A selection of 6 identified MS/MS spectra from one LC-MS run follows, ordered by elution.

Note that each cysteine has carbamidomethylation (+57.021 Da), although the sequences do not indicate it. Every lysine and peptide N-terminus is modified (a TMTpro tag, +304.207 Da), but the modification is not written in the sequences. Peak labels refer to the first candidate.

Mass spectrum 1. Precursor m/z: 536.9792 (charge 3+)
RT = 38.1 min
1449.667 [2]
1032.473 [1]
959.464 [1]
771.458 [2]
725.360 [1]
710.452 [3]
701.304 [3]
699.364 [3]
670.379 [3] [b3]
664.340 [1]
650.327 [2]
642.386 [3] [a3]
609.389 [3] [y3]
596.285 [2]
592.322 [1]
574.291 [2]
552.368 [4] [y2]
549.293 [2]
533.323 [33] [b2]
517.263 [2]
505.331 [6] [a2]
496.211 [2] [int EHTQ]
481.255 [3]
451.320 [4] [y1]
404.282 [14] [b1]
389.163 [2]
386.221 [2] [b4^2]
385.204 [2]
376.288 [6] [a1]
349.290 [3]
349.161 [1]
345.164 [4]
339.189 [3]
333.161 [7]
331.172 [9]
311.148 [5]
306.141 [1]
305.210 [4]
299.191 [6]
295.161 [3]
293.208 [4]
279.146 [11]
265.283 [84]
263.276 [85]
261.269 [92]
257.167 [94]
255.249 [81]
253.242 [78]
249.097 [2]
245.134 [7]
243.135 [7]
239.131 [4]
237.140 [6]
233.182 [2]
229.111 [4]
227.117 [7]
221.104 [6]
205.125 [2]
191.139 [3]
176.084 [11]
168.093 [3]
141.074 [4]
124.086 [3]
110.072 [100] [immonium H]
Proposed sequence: VEHTQTGTK, near certain, 99%
Monoisotopic mass: 1607.9128 Da; Precursor error: +1.8 ppm; Backbone bonds with an ion: 7 of 8; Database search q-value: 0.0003

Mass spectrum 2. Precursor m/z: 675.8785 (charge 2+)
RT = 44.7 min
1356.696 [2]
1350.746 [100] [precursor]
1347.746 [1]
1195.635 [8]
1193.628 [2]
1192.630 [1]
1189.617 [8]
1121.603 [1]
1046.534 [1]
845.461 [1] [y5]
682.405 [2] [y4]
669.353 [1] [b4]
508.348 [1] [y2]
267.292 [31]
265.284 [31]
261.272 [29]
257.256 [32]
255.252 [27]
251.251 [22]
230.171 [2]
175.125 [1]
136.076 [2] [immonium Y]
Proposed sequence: SGGYSSGK, very likely, 90%
Monoisotopic mass: 1349.7436 Da; Precursor error: -0.9 ppm; Backbone bonds with an ion: 3 of 7; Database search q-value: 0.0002; Protein: Protein disulfide-isomerase A6 (Pdia6, A0A8C2MCQ6)

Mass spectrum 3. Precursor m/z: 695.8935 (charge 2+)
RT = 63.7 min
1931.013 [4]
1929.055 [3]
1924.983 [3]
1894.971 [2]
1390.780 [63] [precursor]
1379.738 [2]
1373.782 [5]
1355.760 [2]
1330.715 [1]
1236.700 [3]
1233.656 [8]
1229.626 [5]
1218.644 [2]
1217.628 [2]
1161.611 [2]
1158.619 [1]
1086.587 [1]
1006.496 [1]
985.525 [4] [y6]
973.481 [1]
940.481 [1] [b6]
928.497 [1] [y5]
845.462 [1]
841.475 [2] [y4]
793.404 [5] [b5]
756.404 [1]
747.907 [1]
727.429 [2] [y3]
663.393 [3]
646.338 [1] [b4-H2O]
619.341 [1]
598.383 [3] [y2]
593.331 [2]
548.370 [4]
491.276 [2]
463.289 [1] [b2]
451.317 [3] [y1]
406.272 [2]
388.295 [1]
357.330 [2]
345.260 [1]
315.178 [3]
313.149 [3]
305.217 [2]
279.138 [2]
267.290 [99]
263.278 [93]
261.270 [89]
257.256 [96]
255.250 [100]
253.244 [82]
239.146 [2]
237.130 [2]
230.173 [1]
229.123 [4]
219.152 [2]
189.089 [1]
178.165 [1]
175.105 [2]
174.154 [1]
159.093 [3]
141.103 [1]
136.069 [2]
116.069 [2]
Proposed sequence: TGSNEFK, very likely, 90%
Monoisotopic mass: 1389.7749 Da; Precursor error: -1.8 ppm; Backbone bonds with an ion: 6 of 6; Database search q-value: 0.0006

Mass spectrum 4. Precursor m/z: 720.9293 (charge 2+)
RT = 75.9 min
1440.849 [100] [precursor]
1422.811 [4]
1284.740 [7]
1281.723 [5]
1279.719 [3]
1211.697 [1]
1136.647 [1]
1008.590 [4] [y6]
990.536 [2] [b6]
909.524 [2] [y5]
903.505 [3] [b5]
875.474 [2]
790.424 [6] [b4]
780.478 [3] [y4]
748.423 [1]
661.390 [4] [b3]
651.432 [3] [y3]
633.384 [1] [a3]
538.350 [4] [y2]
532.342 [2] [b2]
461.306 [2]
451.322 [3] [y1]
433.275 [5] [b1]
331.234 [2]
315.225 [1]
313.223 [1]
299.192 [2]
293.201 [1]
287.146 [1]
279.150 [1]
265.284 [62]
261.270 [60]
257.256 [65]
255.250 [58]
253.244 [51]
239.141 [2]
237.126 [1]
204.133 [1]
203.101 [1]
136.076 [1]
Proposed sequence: QVEELSK, very likely, 90%
Monoisotopic mass: 1439.8481 Da; Precursor error: -2.8 ppm; Backbone bonds with an ion: 6 of 6; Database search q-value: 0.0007

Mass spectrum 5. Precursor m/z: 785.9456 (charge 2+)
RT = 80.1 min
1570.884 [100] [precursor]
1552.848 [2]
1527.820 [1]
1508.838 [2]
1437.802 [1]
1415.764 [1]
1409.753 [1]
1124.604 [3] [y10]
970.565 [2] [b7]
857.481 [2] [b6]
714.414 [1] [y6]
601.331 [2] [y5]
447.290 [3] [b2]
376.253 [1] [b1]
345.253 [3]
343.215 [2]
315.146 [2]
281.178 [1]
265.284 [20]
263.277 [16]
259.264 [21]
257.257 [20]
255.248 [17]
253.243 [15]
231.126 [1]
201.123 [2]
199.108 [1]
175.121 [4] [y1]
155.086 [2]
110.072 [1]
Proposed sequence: AAPGQQLPESLR, very likely, 90%
Monoisotopic mass: 1569.8799 Da; Precursor error: -2.1 ppm; Backbone bonds with an ion: 5 of 11; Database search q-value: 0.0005

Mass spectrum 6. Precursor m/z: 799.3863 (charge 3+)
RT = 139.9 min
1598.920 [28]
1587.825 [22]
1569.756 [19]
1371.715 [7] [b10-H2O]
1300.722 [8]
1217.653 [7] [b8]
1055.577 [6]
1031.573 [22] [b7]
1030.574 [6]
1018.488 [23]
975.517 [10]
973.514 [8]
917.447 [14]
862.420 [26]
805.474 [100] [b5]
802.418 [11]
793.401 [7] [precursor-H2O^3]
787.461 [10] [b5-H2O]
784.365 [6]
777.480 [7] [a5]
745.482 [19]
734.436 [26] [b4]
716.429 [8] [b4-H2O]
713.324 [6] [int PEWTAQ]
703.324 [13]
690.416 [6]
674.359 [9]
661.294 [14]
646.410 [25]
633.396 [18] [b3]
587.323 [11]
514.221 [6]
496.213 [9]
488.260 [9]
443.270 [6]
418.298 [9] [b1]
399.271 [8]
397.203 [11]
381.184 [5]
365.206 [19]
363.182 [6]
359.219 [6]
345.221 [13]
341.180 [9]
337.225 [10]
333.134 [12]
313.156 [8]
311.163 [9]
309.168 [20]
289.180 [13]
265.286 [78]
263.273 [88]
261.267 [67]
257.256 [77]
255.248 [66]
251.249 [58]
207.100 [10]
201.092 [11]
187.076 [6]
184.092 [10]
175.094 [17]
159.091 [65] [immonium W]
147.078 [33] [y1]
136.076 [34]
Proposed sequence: ISQTAPEWTAQAMEAQMAQ, very likely, 90%
Monoisotopic mass: 2395.1473 Da; Precursor error: -4.3 ppm; Backbone bonds with an ion: 7 of 18; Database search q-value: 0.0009; Protein: COP9 signalosome complex subunit 4 (Cops4, G3IA32)

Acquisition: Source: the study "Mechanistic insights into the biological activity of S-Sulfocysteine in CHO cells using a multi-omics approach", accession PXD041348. The sample originates from Cricetulus griseus. Sample conditions: run type: fraction series; strain: CHO-K1 GS; material: cells; extract: tryptic peptides, high pH reversed-phase fraction; fraction: fraction 2. The enzyme used for digestion was trypsin. Source instrument: timsTOF Pro.